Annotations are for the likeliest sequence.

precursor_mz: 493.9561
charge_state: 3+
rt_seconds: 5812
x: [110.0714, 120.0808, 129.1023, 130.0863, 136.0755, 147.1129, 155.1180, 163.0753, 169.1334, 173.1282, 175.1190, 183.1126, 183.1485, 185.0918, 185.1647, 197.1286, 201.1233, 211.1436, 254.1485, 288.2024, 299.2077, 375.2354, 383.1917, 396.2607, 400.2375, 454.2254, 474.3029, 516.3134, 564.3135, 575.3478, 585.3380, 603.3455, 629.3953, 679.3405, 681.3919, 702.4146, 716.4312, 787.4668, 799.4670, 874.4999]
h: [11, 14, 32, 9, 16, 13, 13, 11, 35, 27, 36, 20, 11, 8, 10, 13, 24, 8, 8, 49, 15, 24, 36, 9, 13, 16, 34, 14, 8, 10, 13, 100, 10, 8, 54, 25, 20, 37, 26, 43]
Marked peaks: int PV-CO at 169.1334, int VT-CO at 173.1282, y(1) at 175.1190, int VT-H2O at 183.1126, int PV at 197.1286, int VT at 201.1233, b(2)-NH3 at 211.1436, b(3) at 299.2077, y(3) at 375.2354, int PLGD at 383.1917, b(4) at 396.2607, y(7)^2 at 400.2375, y(4) at 474.3029, y(5)-H2O at 585.3380, y(5) at 603.3455, b(7) at 681.3919, y(6) at 702.4146, y(7) at 799.4670
Best hit: KVAPLGDPVEVTVR
Assignment confidence: almost certain
Next best: none in contention
Calculated monoisotopic mass: 1478.8457 Da | Error: +0.5 ppm | Backbone bonds with an ion: 8 of 13 | Precursor neutral mass: 1478.846 Da | Residues the ladder does not order: K1-A3, L5-D7, T12-V13

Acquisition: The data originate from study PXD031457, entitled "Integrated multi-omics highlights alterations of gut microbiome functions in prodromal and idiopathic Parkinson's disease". Conditions of this sample: organism: human gut metagenome; material: feces; clinical group: idiopathic REM sleep behaviour disorder. Peptides were generated by digestion with trypsin. The measurements were made on Q Exactive HF.